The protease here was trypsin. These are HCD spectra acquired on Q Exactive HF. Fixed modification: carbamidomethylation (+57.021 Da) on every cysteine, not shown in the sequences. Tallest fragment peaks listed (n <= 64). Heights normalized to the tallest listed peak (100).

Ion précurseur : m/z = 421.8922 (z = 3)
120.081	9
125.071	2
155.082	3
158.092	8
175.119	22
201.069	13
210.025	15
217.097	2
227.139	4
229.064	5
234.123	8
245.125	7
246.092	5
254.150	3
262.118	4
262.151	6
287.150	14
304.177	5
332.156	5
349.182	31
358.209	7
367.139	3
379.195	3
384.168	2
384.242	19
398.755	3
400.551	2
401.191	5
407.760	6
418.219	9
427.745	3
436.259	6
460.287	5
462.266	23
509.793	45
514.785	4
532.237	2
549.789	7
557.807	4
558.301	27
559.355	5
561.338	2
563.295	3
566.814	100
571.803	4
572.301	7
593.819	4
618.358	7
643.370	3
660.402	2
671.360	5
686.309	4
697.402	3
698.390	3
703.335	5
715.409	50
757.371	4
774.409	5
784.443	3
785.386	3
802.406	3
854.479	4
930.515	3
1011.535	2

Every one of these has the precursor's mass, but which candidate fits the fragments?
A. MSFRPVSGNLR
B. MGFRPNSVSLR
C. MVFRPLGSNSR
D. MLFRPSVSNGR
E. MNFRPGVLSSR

Pick E, MNFRPGVLSSR. Matches (b and y ions) = 2 for A, 4 for B, 3 for C, 2 for D and 14 for E.

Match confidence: 99%
Peak annotations: 120.081 = imm F, 155.082 = internal PG, 158.092 = y1-NH3, 175.119 = y1, 229.064 = b2-NH3, 234.123 = internal NF-CO, 245.125 = y2-NH3, 246.092 = b2, 254.150 = internal PGV, 262.118 = internal NF, 262.151 = y2, 304.177 = internal FR, 332.156 = y3-NH3, 349.182 = y3, 358.209 = y7++, 418.219 = internal NFR, 427.745 = y8-NH3++, 436.259 = y8++, 462.266 = y4, 509.793 = y9++, 532.237 = b4-NH3, 557.807 = y10-H2O++, 558.301 = y10-NH3++, 561.338 = y5, 566.814 = y10++, 618.358 = y6, 686.309 = b6-NH3, 697.402 = y7-H2O, 698.390 = y7-NH3, 703.335 = b6, 715.409 = y7, 774.409 = a7, 802.406 = b7, 854.479 = y8-NH3